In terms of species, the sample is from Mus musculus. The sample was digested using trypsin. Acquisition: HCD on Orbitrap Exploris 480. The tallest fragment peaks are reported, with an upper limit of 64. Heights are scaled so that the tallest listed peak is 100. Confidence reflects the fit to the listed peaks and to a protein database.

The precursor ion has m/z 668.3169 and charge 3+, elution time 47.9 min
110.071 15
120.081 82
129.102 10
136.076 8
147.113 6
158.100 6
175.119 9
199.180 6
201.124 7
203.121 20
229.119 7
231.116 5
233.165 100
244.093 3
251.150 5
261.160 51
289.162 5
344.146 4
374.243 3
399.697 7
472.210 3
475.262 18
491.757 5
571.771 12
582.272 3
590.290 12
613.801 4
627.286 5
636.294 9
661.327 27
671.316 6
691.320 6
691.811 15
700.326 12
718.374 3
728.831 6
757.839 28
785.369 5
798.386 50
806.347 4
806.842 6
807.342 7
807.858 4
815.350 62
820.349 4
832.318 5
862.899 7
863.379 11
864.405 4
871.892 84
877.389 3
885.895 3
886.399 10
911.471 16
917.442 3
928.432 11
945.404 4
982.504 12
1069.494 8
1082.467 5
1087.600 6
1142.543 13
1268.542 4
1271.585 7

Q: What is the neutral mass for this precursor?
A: Evaluating 3 × (m/z − 1.00728) gives 2001.929 Da.

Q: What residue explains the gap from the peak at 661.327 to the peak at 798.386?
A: It works out to 137.059, which fits histidine (H) (residue mass 137.059).

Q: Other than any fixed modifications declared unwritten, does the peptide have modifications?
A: Yes. Present: carbamidomethylation on C8.

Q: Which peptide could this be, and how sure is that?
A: FLLDDQEC(+57.02)AIHADSVNR, 0.99

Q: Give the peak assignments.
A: immonium H (110.07), immonium F (120.08), y1 (175.12), int LD-CO (201.12), int LD (229.12), a2 (233.17), int DQ (244.09), int IH (251.15), b2 (261.16), y2 (289.16), int LDD (344.15), b3 (374.24), y7 2+ (399.70), y4 (475.26), y9 2+ (491.76), y10 2+ (571.77), y5 (590.29), y11-H2O 2+ (627.29), y11 2+ (636.29), y6 (661.33), y12-H2O 2+ (691.32), y12-NH3 2+ (691.81), y12 2+ (700.33), y13 2+ (757.84), y7 (798.39), y14-H2O 2+ (806.35), y14-NH3 2+ (806.84), y14-NH3 2+ M+1 (807.34), y14 2+ (815.35), y15-NH3 2+ (863.38), y15 2+ (871.89), y8 (911.47), y16 2+ (928.43), y9 (982.50), y10 (1142.54), y11 (1271.59)

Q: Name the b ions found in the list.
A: b2 and b3.

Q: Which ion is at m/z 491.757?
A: At m/z 491.757: y9 2+, corresponding to the last 9 residues (AIHADSVNR), charge 2+.

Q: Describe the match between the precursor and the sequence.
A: Expected m/z 668.3144; deviation +3.7 ppm.

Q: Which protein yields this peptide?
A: Cingulin-like protein 1 (Cgnl1, Q6AW69), residues 313 to 329.